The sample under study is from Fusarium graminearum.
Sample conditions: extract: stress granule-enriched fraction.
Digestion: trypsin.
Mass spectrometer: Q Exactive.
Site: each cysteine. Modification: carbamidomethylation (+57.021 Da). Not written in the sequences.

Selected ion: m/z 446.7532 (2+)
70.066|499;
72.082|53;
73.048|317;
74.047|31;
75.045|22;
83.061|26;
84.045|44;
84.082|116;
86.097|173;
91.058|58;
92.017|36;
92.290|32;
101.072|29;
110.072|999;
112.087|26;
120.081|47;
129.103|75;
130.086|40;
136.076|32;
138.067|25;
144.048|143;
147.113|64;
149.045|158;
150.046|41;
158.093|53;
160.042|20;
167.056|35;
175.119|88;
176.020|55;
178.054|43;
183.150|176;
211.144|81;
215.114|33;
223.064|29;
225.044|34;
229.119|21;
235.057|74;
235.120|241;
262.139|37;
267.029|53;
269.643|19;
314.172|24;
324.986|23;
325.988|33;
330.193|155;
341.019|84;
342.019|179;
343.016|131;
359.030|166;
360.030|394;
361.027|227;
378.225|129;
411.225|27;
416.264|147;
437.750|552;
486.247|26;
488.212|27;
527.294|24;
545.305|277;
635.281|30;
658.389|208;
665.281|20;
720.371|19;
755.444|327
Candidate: HPLEALGR
Confidence: secure, 99%
Chemical formula: C39H65N13O11 | Theoretical neutral mass: 891.4926 Da | Bonds covered: 5 of 7 | Protein: Uncharacterized protein (FUG_LOCUS421355, A0A2H3HCL8) | Location: 266-273 | Organism: Gibberella zeae | Order not shown by the fragments: A5-G7
Peak identities:
175.119: y1
416.264: y4
545.305: y5
658.389: y6
755.444: y7
378.225: y7^2+
235.120: b2
158.093: y1-17
215.114: y2-17
527.294: y5-18
330.193: b3-18
437.750: precursor-18^2+
183.150: internal-PL-28
211.144: internal-PL
314.172: internal-LEA
411.225: internal-PLEA
70.066: imm(P)
84.045: imm(E-18)
86.097: imm(L/I)
110.072: imm(H)
112.087: imm(R-17)